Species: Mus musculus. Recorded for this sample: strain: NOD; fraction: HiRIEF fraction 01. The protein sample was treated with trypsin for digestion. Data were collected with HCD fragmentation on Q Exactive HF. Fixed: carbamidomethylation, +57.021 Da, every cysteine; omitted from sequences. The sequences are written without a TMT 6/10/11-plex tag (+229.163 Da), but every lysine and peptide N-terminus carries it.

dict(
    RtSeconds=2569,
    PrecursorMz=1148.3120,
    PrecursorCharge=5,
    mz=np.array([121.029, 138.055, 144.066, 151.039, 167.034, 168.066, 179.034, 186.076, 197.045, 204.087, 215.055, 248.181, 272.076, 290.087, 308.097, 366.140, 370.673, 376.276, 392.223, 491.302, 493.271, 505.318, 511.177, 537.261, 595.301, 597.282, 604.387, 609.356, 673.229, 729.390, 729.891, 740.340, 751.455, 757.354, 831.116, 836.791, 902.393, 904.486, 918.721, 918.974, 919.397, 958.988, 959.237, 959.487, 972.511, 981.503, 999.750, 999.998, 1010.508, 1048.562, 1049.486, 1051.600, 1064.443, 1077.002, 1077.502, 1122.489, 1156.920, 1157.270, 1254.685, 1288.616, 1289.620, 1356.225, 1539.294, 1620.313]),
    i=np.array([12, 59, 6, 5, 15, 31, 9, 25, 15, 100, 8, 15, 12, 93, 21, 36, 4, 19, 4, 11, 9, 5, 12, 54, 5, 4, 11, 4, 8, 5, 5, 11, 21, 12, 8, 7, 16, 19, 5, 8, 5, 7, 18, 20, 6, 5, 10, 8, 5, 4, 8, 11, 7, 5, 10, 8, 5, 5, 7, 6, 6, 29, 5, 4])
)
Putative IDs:
1. ELHHLQEQNVSNVFLDK with an N-glycan of about 3227 Da, composition not settled, taking the precursor as the M+2 isotope peak	highly likely
Measured neutral mass: 5736.524 Da
Fragment assignments:
y1 376.276
y2 491.302
y3 604.387
y4 751.455
y7 1051.600
b3 609.356
b10^2 729.390
HexNAc fragment oxonium 138.055
HexNAc fragment oxonium 144.066
HexNAc-2H2O oxonium 168.066
HexNAc-H2O oxonium 186.076
HexNAc oxonium 204.087
HexHexNAc oxonium 366.140
Y0^3 836.791
Y1^3 904.486
Y0^2 1254.685
Y1^2 1356.225
b10^2 iso1 729.891